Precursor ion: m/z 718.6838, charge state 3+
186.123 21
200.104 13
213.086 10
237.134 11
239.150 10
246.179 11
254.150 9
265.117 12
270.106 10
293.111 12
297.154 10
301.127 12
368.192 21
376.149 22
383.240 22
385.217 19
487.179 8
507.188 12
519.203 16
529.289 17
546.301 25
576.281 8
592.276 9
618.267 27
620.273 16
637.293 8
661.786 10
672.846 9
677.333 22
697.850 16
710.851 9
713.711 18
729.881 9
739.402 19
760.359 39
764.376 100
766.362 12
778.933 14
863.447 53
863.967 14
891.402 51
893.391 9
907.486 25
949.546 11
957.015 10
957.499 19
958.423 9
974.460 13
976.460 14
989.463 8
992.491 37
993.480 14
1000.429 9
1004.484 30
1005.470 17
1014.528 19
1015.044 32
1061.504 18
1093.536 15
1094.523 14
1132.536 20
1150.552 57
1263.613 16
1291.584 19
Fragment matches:
y2: 246.179
y3: 383.240
y4: 546.301
y5: 677.333
y6: 764.376
y7: 863.447
y8: 992.491
y9: 1093.536
y10: 1150.552
y12 2+: 697.850
b2: 186.123
b4: 385.217
b7: 760.359
b8: 891.402
b9: 1004.484
b10: 1061.504
b12: 1291.584
y8-H2O: 974.460
y10-H2O: 1132.536
y17-NH3 2+: 976.460
b3-H2O: 239.150
b4-NH3: 368.192
b12-H2O 2+: 637.293
int AQ: 200.104
int PD: 213.086
int HV: 237.134
int AQP: 297.154
int YH: 301.127
int PDY: 376.149
int PDYM: 507.188
int SMYH: 519.203
int PDYML: 620.273
Likeliest peptide: GKAQPDYMLGTEVSMYHVK
How sure: 99%
Mods: none; Mass error: +0.5 ppm; Matched intensity: 64%; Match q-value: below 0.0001; Protein match: Monooxygenase (BATR1942_01160, A0ABN3Z619); Protein positions: 81-99

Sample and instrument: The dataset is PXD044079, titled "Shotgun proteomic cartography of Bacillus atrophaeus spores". The biological material was derived from Bacillus atrophaeus ATCC 9372. Sample conditions: strain: ATCC 9372; material: spores; extract: SDS-PAGE single band, trypsin digest. Cleaved with trypsin. Recorded on Q Exactive HF.